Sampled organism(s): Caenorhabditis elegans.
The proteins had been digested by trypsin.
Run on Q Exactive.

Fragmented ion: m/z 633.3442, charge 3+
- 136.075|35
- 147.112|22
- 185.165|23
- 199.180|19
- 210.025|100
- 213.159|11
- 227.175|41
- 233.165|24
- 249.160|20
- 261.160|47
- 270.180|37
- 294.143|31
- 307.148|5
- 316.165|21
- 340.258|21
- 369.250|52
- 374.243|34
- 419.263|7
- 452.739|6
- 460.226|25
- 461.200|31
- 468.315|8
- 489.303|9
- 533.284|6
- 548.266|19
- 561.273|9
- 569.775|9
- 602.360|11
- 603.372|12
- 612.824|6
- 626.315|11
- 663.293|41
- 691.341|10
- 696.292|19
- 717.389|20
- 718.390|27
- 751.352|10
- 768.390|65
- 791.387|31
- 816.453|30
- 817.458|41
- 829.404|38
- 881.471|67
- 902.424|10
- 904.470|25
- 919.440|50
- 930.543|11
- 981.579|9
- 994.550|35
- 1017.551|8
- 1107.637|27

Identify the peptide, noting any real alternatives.
(+42.01)-MMRPPIILLKDGTENK [near certain, 99%]

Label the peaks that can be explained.
147.112 y1, 548.266 y5, 663.293 y6, 791.387 y7, 904.470 y8, 452.739 y8(2+), 1017.551 y9, 461.200 b3, 768.390 b6, 881.471 b7, 994.550 b8, 1107.637 b9, 340.258 int. IIL

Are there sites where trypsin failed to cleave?
No cut occurred after K10, so the count is 1.

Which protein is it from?
T-complex protein 1 subunit eta (cct-7, Q9TZS5), residues 1 to 16.